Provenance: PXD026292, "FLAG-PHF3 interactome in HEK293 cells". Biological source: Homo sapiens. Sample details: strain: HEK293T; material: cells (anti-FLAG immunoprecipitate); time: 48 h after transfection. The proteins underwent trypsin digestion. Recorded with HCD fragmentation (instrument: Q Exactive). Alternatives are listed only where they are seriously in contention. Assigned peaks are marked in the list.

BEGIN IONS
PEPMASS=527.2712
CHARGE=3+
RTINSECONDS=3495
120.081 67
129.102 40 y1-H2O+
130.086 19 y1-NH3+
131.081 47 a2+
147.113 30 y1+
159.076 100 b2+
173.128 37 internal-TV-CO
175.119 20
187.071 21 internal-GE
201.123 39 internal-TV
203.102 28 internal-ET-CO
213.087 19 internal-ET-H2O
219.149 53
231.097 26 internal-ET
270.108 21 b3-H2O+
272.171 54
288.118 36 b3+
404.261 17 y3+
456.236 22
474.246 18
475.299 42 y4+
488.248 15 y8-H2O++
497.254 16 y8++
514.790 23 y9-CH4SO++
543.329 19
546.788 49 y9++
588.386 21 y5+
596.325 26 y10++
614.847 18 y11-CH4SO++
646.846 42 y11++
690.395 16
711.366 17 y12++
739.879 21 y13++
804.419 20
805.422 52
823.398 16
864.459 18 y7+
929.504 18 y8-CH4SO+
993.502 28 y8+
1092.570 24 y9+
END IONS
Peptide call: TGETVVEEM[+15.9949]IATRK, 0.99
PTMs: oxidation on M9 | Chemical formula: C65H114N18O25S | Precursor mass error: -0.3 ppm | Cleavages seen: 11 of 13 | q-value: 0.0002 | Protein match: PHD finger protein 3 (PHF3, Q92576) | Observed mass: 1578.792 Da